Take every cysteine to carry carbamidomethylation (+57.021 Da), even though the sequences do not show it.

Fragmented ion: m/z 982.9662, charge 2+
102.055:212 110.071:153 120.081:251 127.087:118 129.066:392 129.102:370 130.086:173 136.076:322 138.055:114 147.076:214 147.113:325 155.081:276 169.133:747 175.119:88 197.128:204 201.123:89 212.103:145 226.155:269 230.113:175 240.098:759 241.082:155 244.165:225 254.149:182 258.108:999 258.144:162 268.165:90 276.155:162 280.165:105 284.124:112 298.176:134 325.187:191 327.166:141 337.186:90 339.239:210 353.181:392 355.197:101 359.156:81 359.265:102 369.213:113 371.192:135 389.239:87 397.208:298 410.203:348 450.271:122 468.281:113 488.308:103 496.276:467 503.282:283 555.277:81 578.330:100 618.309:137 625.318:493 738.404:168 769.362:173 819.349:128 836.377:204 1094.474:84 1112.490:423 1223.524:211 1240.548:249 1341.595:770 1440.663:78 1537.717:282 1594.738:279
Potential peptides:
1) EQLGPVTQEFW(diox)DNLEK | 0.90
Theoretical neutral mass: 1963.9163 Da | Precursor error: +0.8 ppm | Intensity explained: 68% | Bonds covered: 13 of 15 | Order not shown by the fragments: E1-Q2, E9-F10
What each peak is: a1 at 102.055, imm(F) at 120.081, int(GP-28) at 127.087, y1-18 at 129.102, y1-17 at 130.086, y1 at 147.113, int(GP) at 155.081, int(PV-28) at 169.133, int(PV) at 197.128, int(VT) at 201.123, a2 at 230.113, b2-18 at 240.098, b2-17 at 241.082, int(GPV) at 254.149, b2 at 258.108, y2-18 at 258.144, int(LGP) at 268.165, y2 at 276.155, int(PVT-18) at 280.165, int(PVT) at 298.176, b3-18 at 353.181, int(GPVT) at 355.197, int(TQE) at 359.156, b3 at 371.192, y3 at 389.239, b4-18 at 410.203, y4 at 503.282, int(PVTQE) at 555.277, y5 at 618.309, y12^2 at 769.362, y6-17 at 819.349, y6 at 836.377, y8-18 at 1094.474, y8 at 1112.490, y9-17 at 1223.524, y9 at 1240.548, y10 at 1341.595, y11 at 1440.663, y12 at 1537.717, y13 at 1594.738

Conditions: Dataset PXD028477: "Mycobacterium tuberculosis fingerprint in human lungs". The study covers Homo sapiens and Mycobacterium tuberculosis H37Rv. Conditions of this sample: material: exhaled breath condensate; extract: total protein, trypsin digest. Protein digestion was performed with trypsin. Instrument = Q Exactive HF-X.